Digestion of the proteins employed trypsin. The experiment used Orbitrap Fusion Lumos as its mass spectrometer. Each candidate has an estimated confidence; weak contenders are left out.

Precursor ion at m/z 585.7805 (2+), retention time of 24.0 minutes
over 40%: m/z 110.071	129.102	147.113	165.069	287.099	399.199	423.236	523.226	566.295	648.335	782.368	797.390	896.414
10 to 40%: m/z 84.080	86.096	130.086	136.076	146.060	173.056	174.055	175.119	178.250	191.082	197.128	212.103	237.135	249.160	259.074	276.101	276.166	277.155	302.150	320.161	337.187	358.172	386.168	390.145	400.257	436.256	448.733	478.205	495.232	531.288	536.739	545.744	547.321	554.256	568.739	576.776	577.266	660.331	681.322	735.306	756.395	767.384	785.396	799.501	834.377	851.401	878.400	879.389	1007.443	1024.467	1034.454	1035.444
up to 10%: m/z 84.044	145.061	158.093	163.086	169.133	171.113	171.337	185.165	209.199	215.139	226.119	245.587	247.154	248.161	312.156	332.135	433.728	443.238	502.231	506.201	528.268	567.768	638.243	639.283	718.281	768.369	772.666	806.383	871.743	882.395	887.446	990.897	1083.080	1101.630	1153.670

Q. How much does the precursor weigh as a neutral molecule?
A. The neutral mass is 1169.546 Da, from (m/z − 1.00728) × 2.

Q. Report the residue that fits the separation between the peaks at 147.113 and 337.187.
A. The separation is 190.074, consistent with tryptophan (W) with oxidation to kynurenine at residue mass 190.074.

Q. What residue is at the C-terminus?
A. Lysine, i.e. K.

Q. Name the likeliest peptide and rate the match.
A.
#1 DGNVHPDVW[Trp->Kynurenin]K: very likely, 90%

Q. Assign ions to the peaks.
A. 84.080 imm K-NH3; 110.071 imm H; 129.102 y(1)-H2O; 130.086 y(1)-NH3; 145.061 a(2); 147.113 y(1); 173.056 b(2); 287.099 b(3); 312.156 internal PDV; 320.161 y(2)-NH3; 337.187 y(2); 358.172 a(4); 386.168 b(4); 433.728 y(7)-H2O^2; 436.256 y(3); 495.232 a(5); 502.231 internal PDVW[Trp->Kynurenin]; 506.201 b(5)-NH3; 523.226 b(5); 528.268 y(9)^2; 576.776 prec-H2O^2; 577.266 prec-NH3^2; 648.335 y(5); 718.281 b(7)-NH3; 735.306 b(7); 767.384 y(6)-H2O; 768.369 y(6)-NH3; 785.396 y(6); 806.383 a(8); 834.377 b(8)